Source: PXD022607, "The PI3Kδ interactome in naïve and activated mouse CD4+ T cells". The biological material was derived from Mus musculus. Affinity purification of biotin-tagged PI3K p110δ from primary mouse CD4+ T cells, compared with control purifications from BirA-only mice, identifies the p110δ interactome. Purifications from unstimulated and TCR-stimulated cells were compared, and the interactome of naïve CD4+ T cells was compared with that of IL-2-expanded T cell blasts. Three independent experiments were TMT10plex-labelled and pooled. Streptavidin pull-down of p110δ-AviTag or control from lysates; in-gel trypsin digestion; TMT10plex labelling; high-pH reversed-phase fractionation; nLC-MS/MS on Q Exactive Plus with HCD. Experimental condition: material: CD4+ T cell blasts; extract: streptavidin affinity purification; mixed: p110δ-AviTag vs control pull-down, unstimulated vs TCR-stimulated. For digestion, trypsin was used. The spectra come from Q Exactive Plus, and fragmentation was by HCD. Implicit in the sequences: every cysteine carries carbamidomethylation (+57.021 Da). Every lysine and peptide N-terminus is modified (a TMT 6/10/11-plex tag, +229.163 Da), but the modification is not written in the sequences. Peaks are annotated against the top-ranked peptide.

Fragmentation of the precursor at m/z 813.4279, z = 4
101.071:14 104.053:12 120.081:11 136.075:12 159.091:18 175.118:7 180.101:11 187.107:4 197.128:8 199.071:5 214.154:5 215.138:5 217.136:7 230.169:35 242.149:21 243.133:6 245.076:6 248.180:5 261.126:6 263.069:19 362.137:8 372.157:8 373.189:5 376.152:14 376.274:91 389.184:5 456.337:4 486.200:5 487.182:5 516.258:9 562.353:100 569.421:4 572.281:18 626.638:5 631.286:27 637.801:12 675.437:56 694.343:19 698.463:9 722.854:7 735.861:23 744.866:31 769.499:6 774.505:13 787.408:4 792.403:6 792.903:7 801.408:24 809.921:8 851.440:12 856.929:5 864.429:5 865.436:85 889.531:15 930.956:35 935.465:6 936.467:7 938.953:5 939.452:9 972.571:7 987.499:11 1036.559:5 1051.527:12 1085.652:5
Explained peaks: 376.274 -> y1+, 562.353 -> y2+, 675.437 -> y3+, 774.505 -> y4+, 889.531 -> y5+, 1036.559 -> y6+, 516.258 -> b3+, 631.286 -> b4+, 572.281 -> b8++, 637.801 -> b9++, 694.343 -> b10++, 744.866 -> b11++, 801.408 -> b12++, 865.436 -> b13++, 930.956 -> b14++, 987.499 -> b15++, 1051.527 -> b16++, 972.571 -> y6-CH4SO+, 1085.652 -> y7-CH4SO+, 735.861 -> b11-H2O++, 792.403 -> b12-H2O++, 856.929 -> b13-NH3++, 197.128 -> LT-H2O internal, 214.154 -> LQ-CO internal, 215.138 -> LT internal, 242.149 -> LQ internal, 261.126 -> LM[Oxidation] internal, 263.069 -> M[Oxidation]D internal, 362.137 -> M[Oxidation]DV internal, 373.189 -> LQM internal, 376.152 -> LM[Oxidation]D internal, 389.184 -> QLM[Oxidation] internal, 101.071 -> Q immonium, 104.053 -> M immonium, 159.091 -> W immonium, 230.169 -> whole tag, 792.903 -> b12-H2O++ isotope
First choice: NGDDLRQDMLTLQMIQLM[Oxidation]DVLWK, 99%
Precursor error: -4.3 ppm; Intensity explained: 81%; Cleavages seen: 17 of 22; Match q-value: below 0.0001; Order taken from the database: N1-D3, L5-D8